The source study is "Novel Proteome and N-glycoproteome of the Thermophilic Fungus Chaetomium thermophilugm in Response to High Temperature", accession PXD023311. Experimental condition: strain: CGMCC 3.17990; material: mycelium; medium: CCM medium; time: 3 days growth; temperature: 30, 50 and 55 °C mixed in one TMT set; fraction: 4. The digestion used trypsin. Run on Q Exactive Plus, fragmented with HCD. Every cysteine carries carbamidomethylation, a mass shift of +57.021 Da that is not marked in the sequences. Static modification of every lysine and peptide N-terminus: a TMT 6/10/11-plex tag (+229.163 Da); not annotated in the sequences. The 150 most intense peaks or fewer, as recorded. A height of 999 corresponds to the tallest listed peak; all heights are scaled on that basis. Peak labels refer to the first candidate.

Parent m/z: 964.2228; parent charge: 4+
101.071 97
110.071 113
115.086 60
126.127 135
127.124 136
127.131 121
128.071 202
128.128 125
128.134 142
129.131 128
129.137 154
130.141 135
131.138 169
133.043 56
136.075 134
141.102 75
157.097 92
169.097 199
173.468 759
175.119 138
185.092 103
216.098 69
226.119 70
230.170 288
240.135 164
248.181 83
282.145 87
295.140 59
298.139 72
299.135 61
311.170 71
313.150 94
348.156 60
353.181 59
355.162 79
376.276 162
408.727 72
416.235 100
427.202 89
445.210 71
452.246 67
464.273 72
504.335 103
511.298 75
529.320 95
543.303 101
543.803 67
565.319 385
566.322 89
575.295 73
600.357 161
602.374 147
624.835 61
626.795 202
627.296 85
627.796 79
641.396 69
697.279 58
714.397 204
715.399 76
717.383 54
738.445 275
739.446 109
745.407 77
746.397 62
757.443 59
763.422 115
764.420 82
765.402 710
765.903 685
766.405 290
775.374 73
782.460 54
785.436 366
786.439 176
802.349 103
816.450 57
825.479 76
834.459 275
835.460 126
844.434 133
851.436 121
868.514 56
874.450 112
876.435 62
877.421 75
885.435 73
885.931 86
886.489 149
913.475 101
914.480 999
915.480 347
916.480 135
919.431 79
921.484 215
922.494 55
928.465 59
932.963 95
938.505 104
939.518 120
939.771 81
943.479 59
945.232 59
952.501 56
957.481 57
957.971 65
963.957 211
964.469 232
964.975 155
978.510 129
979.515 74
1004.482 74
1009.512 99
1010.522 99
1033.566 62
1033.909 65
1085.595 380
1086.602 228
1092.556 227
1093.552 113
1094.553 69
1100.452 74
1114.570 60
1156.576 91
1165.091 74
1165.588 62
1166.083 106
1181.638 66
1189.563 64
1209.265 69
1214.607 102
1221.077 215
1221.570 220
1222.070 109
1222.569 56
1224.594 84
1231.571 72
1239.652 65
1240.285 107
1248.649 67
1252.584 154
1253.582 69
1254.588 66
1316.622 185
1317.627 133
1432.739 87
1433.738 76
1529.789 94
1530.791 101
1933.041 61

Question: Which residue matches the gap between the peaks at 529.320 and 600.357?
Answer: A residue mass of 71.037, that of alanine (A), matches the observed gap of 71.037.

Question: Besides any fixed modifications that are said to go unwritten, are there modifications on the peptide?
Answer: No, there is none to report.

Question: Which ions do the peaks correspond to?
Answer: 376.276 = y1 +K; 504.335 = y2 +Q; 641.396 = y3 +H; 738.445 = y4 +P; 825.479 = y5 +S; 1085.595 = y7 +PY; 543.303 = y7(2+); 1248.649 = y8 +Y; 624.835 = y8(2+); 1432.739 = y10 +PS; 1529.789 = y11 +P; 765.402 = y11(2+); 416.235 = b2 +AD; 529.320 = b3 +L; 600.357 = b4 +A; 714.397 = b5 +N; 785.436 = b6 +A; 914.480 = b7 +E; 757.443 = a6; 886.489 = a7; 282.145 = int PPS; 295.140 = int QSP-18; 298.139 = int AEP; 313.150 = int QSP; 348.156 = int PSY; 353.181 = int PPSA; 445.210 = int PPSY; 101.071 = imm Q; 110.071 = imm H; 136.075 = imm Y; 230.170 = tag ion; 126.127 = reporter; 127.124 = reporter; 127.131 = reporter; 128.128 = reporter; 128.134 = reporter; 129.131 = reporter; 129.137 = reporter; 130.141 = reporter; 131.138 = reporter; 543.803 = y7(2+) 13C; 715.399 = b5 13C; 739.446 = y4 13C; 765.903 = y11(2+) 13C; 766.405 = y11(2+) 13C2; 786.439 = b6 13C; 915.480 = b7 13C; 916.480 = b7 13C2; 1086.602 = y7 13C; 1433.738 = y10 13C; 1530.791 = y11 13C

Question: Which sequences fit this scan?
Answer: ADLANAEPPSADNNSTQSPSQPPSYPYSPHQK
How sure: almost certain

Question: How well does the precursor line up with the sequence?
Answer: The calculated value is m/z 964.2222, and the resulting error is +0.6 ppm.

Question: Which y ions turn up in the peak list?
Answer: y1, y2, y3, y4, y5, y7, y8, y10 and y11.

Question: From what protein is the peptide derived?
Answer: GTP-binding protein (CTHT_0008620, G0S038, Chaetomium thermophilum), residues 175 to 206.

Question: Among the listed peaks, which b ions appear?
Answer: b2, b3, b4, b5, b6 and b7.